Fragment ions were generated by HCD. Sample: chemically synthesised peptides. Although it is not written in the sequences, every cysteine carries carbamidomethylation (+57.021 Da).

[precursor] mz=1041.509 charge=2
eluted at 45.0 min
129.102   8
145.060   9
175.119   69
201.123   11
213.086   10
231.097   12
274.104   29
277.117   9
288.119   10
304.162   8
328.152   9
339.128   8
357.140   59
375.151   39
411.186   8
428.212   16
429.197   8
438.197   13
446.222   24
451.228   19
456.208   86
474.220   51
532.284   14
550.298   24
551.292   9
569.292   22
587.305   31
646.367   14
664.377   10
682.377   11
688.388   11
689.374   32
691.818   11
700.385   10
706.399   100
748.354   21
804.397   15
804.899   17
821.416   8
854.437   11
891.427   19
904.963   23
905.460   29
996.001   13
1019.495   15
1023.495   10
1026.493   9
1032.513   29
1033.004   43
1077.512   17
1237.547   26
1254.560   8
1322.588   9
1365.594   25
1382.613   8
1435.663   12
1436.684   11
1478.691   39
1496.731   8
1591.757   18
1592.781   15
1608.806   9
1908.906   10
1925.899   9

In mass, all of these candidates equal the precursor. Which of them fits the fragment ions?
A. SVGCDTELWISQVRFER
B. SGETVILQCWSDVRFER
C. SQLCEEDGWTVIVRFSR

Answer: B
Matched b and y ions: 4 for A, 19 for B and 2 for C.

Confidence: 98%
Marked peaks: {"706.399": "y5", "456.208": "b5-H2O", "175.119": "y1", "357.140": "b4-H2O", "474.220": "b5", "1033.004": "precursor-NH3 2+", "375.151": "b4", "1478.691": "y11-NH3", "689.374": "y5-NH3", "587.305": "b6", "1032.513": "precursor-H2O 2+", "274.104": "b3", "905.460": "y14 2+ M+1", "1237.547": "y9-NH3", "1365.594": "y10-NH3", "446.222": "a5", "904.963": "y14 2+", "569.292": "b6-H2O", "748.354": "y11 2+", "451.228": "y3", "891.427": "y7-NH3", "1591.757": "y12-NH3", "1077.512": "y8-NH3", "804.899": "y12 2+", "804.397": "y6-NH3", "532.284": "internal VRFE", "231.097": "internal ET", "682.377": "b7-H2O", "854.437": "y13 2+", "201.123": "internal TV", "688.388": "y5-H2O", "691.818": "y10 2+", "213.086": "internal ET-H2O", "700.385": "b7", "288.119": "internal GET", "145.060": "b2", "277.117": "internal FE", "1608.806": "y12", "1382.613": "y10", "1254.560": "y9", "821.416": "y6", "304.162": "y2"}